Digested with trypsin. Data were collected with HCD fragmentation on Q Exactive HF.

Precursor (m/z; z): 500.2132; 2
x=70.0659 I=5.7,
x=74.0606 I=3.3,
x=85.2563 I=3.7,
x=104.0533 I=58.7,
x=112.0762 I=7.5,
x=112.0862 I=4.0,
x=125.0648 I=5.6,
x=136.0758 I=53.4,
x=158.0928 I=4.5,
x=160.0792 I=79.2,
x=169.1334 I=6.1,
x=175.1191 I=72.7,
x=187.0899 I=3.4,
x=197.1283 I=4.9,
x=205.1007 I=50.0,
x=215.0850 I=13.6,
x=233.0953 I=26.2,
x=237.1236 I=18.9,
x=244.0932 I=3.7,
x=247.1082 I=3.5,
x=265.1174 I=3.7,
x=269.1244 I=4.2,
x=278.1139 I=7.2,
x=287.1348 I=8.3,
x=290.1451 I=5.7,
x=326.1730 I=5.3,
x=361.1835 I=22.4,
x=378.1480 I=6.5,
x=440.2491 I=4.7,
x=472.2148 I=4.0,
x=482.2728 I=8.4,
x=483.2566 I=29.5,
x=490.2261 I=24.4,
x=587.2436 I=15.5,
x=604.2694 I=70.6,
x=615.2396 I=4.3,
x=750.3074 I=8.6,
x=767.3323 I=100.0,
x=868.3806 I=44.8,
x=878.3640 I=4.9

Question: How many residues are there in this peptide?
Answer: Residues: 8.

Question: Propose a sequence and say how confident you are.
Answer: MTYNEADR 99%

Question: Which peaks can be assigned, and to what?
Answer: 74.0606 imm(T) | 104.0533 imm(M) | 112.0862 imm(R-NH3) | 136.0758 imm(Y) | 158.0928 y1-NH3 | 175.1191 y1 | 205.1007 a2 | 215.0850 b2-H2O | 233.0953 b2 | 237.1236 internal TY-CO | 244.0932 internal NE | 247.1082 internal TY-H2O | 265.1174 internal TY | 278.1139 internal YN | 290.1451 y2 | 361.1835 y3 | 378.1480 b3-H2O | 472.2148 y4-H2O | 490.2261 y4 | 587.2436 y5-NH3 | 604.2694 y5 | 750.3074 y6-NH3 | 767.3323 y6 | 868.3806 y7

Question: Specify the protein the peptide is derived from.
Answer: Type IV secretion system putative lipoprotein virB7 (PBR_0329, D8DXY0), residues 262 to 269.

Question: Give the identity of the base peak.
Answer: Identity of m/z 767.3323: y6 - the last 6 residues (YNEADR), charge 1+.